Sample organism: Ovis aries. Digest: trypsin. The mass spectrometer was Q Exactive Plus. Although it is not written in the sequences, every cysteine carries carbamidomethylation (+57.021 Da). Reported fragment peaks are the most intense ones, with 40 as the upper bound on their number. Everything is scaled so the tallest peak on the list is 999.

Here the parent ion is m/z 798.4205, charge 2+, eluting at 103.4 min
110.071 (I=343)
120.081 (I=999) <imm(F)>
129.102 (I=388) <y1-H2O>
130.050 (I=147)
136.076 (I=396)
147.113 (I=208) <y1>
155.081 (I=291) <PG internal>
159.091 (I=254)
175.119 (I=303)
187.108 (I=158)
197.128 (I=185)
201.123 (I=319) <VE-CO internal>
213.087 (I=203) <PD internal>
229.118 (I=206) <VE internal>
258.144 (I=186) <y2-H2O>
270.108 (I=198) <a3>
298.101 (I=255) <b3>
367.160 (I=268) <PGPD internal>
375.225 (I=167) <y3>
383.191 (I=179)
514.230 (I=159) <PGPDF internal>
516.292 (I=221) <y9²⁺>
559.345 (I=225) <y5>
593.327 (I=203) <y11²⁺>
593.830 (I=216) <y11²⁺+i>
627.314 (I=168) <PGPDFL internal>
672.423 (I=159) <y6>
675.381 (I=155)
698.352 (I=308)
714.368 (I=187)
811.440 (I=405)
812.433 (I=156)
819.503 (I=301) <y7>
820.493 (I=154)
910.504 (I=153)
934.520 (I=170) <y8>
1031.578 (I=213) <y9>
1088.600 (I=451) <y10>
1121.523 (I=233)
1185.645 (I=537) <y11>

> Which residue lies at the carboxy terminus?
Residue: lysine (K).

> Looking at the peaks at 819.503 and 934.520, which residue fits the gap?
gap=115.017; residue=aspartate (D); residue mass=115.027

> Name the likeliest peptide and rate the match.
- (pyro)-QGEIPGPDFLALVEK (firm)

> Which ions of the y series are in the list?
y1, y3, y5, y6, y7, y8, y9, y10 and y11.

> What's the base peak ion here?
The ion at m/z 120.081 is imm(F), corresponding to the immonium ion of phenylalanine.

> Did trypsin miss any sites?
None present.

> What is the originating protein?
EF-hand calcium-binding domain-containing protein 6 (JEQ12_015218, A0A836AIB7), residues 1585 to 1599 (other genes whose proteins hold it: 1).